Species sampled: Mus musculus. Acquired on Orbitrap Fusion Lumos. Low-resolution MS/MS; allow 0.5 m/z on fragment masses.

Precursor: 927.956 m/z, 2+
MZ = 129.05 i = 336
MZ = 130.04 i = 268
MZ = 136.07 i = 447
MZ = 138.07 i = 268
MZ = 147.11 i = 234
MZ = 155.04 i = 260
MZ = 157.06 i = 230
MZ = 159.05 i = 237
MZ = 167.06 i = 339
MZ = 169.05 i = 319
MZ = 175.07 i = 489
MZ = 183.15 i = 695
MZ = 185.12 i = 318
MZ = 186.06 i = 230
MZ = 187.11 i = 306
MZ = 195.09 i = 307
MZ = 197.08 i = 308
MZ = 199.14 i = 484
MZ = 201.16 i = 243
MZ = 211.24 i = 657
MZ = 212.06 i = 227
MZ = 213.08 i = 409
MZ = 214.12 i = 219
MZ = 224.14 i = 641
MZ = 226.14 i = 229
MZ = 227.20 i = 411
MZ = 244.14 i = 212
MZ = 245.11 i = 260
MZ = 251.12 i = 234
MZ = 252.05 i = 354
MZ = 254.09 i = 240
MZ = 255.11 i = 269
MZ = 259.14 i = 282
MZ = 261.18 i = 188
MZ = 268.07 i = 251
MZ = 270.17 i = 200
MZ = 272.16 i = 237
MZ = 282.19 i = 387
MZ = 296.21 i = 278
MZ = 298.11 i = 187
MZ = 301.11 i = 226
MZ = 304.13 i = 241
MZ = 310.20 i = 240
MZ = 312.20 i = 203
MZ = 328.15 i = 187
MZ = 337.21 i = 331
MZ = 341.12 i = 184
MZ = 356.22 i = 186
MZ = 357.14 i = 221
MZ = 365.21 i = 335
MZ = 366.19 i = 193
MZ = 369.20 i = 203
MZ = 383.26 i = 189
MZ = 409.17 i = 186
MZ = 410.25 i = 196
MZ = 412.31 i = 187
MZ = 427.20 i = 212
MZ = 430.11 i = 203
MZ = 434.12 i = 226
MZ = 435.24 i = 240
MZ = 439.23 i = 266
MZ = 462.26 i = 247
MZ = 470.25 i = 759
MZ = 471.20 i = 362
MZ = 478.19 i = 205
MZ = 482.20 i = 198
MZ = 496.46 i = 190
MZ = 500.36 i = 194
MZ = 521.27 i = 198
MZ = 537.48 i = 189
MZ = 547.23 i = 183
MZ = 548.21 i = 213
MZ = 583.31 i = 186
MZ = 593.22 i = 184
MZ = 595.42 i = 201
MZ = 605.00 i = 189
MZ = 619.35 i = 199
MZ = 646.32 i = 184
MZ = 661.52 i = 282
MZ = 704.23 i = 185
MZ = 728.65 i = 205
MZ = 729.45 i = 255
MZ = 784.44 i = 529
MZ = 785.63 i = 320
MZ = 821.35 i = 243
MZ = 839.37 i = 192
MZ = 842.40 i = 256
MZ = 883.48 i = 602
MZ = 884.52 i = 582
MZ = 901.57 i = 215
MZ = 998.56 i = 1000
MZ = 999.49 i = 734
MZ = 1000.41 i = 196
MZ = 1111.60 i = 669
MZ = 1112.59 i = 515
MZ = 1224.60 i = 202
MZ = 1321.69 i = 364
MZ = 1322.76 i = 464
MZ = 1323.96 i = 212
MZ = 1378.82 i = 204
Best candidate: DPS[+79.9663]PGPLIDVSNIPTPR
Posterior probability: 0.99
Mods: phosphorylation on S3
Calculated monoisotopic mass: 1853.8924 Da
Cleavages seen: 12 of 16
Protein match: Exocyst complex component 4 (Exoc4, O35382)
Residues: 224-240
Species: Mus musculus
Residues the ladder does not order: D1-P2, S3-P4, S11-N12, P14-T15
Marked peaks: 998.56 [y9] | 470.25 [y4] | 999.49 [y9 isotope] | 1111.60 [y10] | 883.48 [y8] | 784.44 [y7] | 1112.59 [y10 isotope] | 175.07 [y1] | 213.08 [b2] | 282.19 [b3-H3PO4] | 1321.69 [y12] | 785.63 [y7 isotope] | 185.12 [a2] | 195.09 [b2-H2O] | 661.52 [y12^2+] | 255.11 [y2-NH3] | 254.09 [y2-H2O] | 272.16 [y2] | 157.06 [y1-H2O] | 1378.82 [y13] | 1224.60 [y11] | 839.37 [b8-H2O] | 356.22 [y3-NH3] | 583.31 [y5] | 646.32 [b7-H3PO4]